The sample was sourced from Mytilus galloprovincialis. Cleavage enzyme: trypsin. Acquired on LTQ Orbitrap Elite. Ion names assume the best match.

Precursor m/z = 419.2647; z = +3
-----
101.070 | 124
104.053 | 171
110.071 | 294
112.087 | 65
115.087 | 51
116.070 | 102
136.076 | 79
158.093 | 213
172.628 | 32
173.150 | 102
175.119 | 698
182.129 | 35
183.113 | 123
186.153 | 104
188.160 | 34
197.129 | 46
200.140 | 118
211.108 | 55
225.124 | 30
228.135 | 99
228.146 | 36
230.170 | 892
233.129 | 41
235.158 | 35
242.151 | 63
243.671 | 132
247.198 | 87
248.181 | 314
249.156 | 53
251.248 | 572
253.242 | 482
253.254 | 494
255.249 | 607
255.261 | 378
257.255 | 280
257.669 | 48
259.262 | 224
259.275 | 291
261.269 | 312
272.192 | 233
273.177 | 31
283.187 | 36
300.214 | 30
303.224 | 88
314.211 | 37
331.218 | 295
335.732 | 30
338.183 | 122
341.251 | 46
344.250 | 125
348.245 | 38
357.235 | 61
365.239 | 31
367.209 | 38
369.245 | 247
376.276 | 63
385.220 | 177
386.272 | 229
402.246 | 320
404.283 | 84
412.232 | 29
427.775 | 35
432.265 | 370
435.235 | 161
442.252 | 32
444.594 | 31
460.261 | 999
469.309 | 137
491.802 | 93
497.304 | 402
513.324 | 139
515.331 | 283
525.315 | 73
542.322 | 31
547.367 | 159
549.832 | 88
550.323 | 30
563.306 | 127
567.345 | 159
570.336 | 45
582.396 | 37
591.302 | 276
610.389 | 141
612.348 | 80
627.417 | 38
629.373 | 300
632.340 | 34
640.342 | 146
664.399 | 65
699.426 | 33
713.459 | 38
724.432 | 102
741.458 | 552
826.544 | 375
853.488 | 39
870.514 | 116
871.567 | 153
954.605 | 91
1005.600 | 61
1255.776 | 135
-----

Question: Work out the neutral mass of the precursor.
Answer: 1254.772 Da [(m/z − 1.00728) × 3].

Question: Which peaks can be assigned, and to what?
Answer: 175.119: y1 +R | 402.246: y3 +QV | 515.331: y4 +I | 629.373: y5 +N | 870.514: y7 +QL | 386.272: b1 +[TMT6plex]-R | 257.669: b2++ +Q | 627.417: b3 +L | 314.211: b3++ | 741.458: b4 +N | 427.775: b5++ +I | 491.802: b6++ +Q | 158.093: y1-NH3 | 385.220: y3-NH3 | 612.348: y5-NH3 | 853.488: y7-NH3 | 497.304: b2-NH3 | 249.156: b2-NH3++ | 610.389: b3-NH3 | 724.432: b4-NH3 | 713.459: a4 | 1255.776: prec | 101.070: imm. Q | 112.087: imm. R-NH3 | 230.170: cleaved tag

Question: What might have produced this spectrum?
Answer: [TMT6plex]-RQLNIQVR
Estimated probability: 99%

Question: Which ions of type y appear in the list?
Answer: y1, y3, y4, y5 and y7.

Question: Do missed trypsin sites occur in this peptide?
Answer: 1: after R1.

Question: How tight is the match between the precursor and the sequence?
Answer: theoretical_mz=419.2647; error=-0.1 ppm.

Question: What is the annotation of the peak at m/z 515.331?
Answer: m/z 515.331 = y4; the last 4 residues (IQVR), charge 1+.